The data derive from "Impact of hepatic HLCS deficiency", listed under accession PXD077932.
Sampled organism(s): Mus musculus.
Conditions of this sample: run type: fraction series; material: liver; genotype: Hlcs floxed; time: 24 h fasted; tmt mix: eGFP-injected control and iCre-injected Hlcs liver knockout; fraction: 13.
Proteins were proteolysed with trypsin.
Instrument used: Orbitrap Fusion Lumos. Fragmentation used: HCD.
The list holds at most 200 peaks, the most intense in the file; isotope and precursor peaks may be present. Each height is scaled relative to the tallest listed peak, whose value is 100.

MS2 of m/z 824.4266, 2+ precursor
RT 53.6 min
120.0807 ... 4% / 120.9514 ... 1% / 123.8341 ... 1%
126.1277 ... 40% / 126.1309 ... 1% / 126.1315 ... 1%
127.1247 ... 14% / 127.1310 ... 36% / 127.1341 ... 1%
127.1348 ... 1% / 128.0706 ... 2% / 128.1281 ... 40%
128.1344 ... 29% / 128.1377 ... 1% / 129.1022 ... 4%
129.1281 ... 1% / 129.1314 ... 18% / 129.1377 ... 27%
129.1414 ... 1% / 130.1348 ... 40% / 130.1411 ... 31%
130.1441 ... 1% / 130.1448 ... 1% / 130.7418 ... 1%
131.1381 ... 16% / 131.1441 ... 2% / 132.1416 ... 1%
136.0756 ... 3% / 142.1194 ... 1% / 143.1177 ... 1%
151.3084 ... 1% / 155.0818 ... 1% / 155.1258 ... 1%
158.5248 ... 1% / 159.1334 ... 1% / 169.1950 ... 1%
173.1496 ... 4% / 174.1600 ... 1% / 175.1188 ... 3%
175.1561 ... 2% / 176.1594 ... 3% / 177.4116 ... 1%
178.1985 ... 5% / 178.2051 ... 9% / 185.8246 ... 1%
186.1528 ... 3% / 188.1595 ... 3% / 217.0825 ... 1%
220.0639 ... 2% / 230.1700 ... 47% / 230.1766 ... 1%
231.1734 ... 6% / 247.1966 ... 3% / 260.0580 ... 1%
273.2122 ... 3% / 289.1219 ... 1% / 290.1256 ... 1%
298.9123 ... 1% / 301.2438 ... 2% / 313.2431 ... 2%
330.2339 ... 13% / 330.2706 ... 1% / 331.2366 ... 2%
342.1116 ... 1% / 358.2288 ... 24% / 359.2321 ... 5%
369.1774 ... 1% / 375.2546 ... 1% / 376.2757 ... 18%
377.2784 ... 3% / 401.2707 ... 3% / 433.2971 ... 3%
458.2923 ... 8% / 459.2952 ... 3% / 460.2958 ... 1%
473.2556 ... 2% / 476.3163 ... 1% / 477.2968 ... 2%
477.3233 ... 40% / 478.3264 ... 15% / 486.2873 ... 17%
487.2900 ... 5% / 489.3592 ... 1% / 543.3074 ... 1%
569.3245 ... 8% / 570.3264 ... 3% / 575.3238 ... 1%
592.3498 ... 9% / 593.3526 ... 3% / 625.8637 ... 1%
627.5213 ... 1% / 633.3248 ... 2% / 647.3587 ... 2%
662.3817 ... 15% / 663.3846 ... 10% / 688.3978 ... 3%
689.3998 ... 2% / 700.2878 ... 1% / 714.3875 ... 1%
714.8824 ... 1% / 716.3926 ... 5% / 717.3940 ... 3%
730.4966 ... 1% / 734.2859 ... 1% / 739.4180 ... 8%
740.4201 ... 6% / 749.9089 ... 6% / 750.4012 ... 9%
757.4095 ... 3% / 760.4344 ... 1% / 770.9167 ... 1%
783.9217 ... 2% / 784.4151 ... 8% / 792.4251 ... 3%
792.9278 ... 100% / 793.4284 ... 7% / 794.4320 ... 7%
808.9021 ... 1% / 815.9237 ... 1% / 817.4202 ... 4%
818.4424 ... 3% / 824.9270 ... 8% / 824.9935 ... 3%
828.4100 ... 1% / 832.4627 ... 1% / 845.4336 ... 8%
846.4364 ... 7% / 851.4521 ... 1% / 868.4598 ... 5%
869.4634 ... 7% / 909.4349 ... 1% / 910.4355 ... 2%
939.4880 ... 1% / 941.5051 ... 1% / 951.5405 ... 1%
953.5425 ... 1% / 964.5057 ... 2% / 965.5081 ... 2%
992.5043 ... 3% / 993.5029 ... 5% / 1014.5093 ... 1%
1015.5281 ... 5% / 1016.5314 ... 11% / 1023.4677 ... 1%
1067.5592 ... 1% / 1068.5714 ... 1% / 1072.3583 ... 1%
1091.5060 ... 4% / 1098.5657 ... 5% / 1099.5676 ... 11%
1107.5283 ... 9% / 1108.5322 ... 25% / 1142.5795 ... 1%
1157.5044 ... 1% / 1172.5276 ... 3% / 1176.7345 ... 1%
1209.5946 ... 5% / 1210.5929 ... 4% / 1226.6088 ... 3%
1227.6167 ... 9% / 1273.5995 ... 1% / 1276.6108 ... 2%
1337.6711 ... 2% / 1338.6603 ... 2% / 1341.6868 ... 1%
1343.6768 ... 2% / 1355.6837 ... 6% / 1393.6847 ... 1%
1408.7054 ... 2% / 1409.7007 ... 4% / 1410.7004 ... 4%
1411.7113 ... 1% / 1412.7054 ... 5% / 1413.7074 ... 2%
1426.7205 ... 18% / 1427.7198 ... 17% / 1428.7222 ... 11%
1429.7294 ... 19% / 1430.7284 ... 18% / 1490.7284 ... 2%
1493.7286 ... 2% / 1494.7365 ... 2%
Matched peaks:
376.2757	y1
477.3233	y2
592.3498	y3
739.4180	y4
868.4598	y5
1015.5281	y6
358.2288	b1
486.2873	b2
633.3248	b3
909.4349	b5
575.3238	y3-NH3
1098.5657	y7-CH4SO
1273.5995	y8-NH3
569.3245	b3-CH4SO
716.3926	b4-CH4SO
845.4336	b5-CH4SO
992.5043	b6-CH4SO
1107.5283	b7-CH4SO
330.2339	a1
458.2923	a2
792.4251	p-CH4SO^2
120.0807	imm. F
230.1700	cleaved tag
126.1277	reporter ion
126.1309	reporter ion
126.1315	reporter ion
127.1247	reporter ion
127.1310	reporter ion
127.1341	reporter ion
127.1348	reporter ion
128.1281	reporter ion
128.1344	reporter ion
128.1377	reporter ion
129.1281	reporter ion
129.1314	reporter ion
129.1377	reporter ion
129.1414	reporter ion
130.1348	reporter ion
130.1411	reporter ion
130.1441	reporter ion
130.1448	reporter ion
131.1381	reporter ion
131.1441	reporter ion
132.1416	reporter ion 13C
231.1734	cleaved tag 13C
331.2366	a1 13C
359.2321	b1 13C
377.2784	y1 13C
459.2952	a2 13C
460.2958	a2 13C2
478.3264	y2 13C
487.2900	b2 13C
570.3264	b3-CH4SO 13C
593.3526	y3 13C
717.3940	b4-CH4SO 13C
740.4201	y4 13C
846.4364	b5-CH4SO 13C
Ranking:
1) (tmt)-QQM(ox)FEFDTK(tmt) | almost certain, 99%
Chemical formula: C68[13C]8H116N14[15N]2O22S
Mass error: +0.4 ppm
Matched intensity: 54%
Backbone bonds with an ion: 8 of 8
Protein match: Ubiquitin carboxyl-terminal hydrolase isozyme L5 (Uchl5, Q9WUP7)
Location: 146-154
Neutral mass: 1646.839 Da